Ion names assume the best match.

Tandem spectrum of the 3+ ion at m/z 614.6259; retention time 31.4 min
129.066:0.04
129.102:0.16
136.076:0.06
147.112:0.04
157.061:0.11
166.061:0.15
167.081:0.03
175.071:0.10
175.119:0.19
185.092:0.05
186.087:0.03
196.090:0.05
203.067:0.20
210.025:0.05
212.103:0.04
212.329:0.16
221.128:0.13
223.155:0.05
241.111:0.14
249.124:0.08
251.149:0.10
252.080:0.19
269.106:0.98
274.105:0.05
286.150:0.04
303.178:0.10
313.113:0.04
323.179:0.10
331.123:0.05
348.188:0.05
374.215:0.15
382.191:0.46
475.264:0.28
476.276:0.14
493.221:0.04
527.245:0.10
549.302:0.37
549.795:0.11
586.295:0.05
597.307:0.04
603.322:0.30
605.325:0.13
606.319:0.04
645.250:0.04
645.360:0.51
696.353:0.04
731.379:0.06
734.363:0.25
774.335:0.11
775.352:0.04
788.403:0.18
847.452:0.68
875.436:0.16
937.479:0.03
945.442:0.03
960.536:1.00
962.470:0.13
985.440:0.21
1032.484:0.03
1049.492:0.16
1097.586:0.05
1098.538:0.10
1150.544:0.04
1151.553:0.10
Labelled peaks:
| m/z | ion |
|---|---|
| 175.071 | a2 |
| 175.119 | y1 |
| 203.067 | b2 |
| 274.105 | b3 |
| 286.150 | y2-NH3 |
| 303.178 | y2 |
| 313.113 | b4-H2O |
| 331.123 | b4 |
| 374.215 | y3 |
| 475.264 | y4 |
| 527.245 | b6-H2O |
| 586.295 | y5-NH3 |
| 603.322 | y5 |
| 731.379 | y6 |
| 788.403 | y7 |
| 875.436 | y8 |
| 945.442 | y9-NH3 |
| 962.470 | y9 |
| 1049.492 | y10 |
| 1150.544 | y11 |
Proposed peptide: SDAGLTFTSSSGQQTAQR 99%
Theoretical neutral mass: 1840.8551 Da
Precursor error: +0.4 ppm
Matched intensity: 25%
Cleavages seen: 14 of 17
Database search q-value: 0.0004
Taxon: Homo sapiens
Residues the ladder does not order: S1-D2, L5-F7

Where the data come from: Sample origin: Homo sapiens. Digestion: trypsin. Peptides were fragmented with HCD and the spectra were recorded on Q Exactive HF.